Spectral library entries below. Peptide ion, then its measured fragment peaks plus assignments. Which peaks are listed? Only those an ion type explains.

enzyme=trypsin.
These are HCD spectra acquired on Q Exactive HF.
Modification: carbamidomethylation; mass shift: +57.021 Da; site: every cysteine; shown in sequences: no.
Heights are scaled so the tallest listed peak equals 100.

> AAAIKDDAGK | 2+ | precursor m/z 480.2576
115.086 51 a2
129.102 100 y1-H2O
130.086 31 y1-NH3
143.081 64 b2
147.112 52 y1
157.133 24 int(AI-CO)
185.126 6 int(AI)
186.122 10 a3
204.133 37 y2
214.118 40 b3
275.170 29 y3
317.161 7 y6++
373.701 10 y7++
390.194 8 y4
409.222 20 y8++
436.227 8 y9-NH3++
444.739 14 y9++
505.224 23 y5
615.302 8 y6-H2O
633.318 39 y6
746.400 20 y7
817.440 19 y8
Match probability: 0.90

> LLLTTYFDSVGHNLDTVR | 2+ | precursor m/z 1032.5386
120.080 8 immonium F
136.075 17 immonium Y
175.118 26 y1
187.143 6 int(LT-CO)
197.127 8 int(LT-H2O)
199.180 66 a2
215.138 18 int(LT)
227.174 100 b2
237.122 8 int(TY-CO)
265.117 7 int(TY)
310.211 15 int(LLT-H2O)
328.222 8 int(LLT)
340.258 17 b3
375.234 40 y3
423.295 8 b4-H2O
441.305 8 b4
490.261 9 y4
524.343 9 b5-H2O
603.345 8 y5
680.334 7 y12++
717.386 16 y6
761.864 7 y13++
812.386 8 y14++
854.441 20 y7
862.914 10 y15++
911.465 63 y8
919.456 9 y16++
1010.532 15 y9
1097.565 45 y10
1212.592 37 y11
1359.660 48 y12
1522.722 28 y13
1623.769 17 y14
1724.821 13 y15
Match probability: 0.99

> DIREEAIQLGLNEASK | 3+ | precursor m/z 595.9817
101.071 46 immonium Q
102.055 8 immonium E
129.102 34 y1-H2O
130.086 8 y1-NH3
143.117 18 int(LG-CO)
147.112 13 y1
157.133 11 int(AI-CO)
171.112 7 int(LG)
185.128 7 int(AI)
201.086 11 int(EA)
201.123 13 a2
214.154 8 int(IQ-CO)
228.133 10 int(LN)
234.144 18 y2
242.149 10 int(IQ)
244.092 16 int(NE)
305.181 18 y3
315.129 9 int(NEA)
434.223 8 y4
471.253 11 y9-H2O++
548.266 20 y5
643.301 27 b5
661.350 13 y6
686.344 11 a6
714.339 100 b6
718.370 70 y7
799.429 16 a7
827.422 49 b7
831.454 36 y8
942.486 14 y9-NH3
955.479 37 b8
Match probability: 0.99